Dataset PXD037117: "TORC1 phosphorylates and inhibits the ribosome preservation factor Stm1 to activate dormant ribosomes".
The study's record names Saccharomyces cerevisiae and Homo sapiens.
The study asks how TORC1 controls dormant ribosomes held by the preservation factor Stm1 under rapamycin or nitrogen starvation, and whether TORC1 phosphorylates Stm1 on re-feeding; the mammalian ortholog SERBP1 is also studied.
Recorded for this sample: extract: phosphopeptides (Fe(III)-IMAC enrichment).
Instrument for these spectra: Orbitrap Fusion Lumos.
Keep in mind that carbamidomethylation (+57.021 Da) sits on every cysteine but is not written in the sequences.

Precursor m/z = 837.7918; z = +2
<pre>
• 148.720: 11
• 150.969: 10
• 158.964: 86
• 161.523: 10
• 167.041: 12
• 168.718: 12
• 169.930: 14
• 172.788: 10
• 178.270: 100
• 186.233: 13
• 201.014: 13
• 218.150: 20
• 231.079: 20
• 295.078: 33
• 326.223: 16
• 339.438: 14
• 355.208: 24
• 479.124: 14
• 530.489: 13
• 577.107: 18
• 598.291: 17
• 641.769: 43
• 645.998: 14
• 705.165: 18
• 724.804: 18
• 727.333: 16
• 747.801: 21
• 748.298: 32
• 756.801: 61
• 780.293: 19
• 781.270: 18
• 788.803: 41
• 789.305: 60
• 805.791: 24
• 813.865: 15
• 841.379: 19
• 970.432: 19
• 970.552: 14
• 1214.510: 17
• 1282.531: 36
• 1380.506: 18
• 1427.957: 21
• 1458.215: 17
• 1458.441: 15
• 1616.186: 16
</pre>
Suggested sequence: M(+15.99)M(+15.99)S(+79.97)DQENENEHAK
Confidence in the match: 99%
Other candidates: none found
Modified residues: oxidation on M1, oxidation on M2 and phosphorylation on S3; Calculated mass: 1673.5699 Da; Intensity explained: 41%; Cleavages seen: 8 of 12; Precursor neutral mass: 1673.569 Da; Residues whose order the peaks leave open: S3-D4, N9-E10, A12-K13
Peak identities: 218.15 (y2), 355.21 (y3), 598.29 (y5), 727.33 (y6), 841.38 (y7), 970.43 (y8), 1380.51 (y11), 295.08 (b2), 577.11 (b4), 705.17 (b5), 1282.53 (y11-H3PO4), 641.77 (y11-H3PO4²⁺), 231.08 (b2-CH4SO), 479.12 (b4-H3PO4), 788.80 (prec-H3PO4²⁺), 805.79 (prec-CH4SO²⁺), 789.31 (prec-H3PO4²⁺ isotope)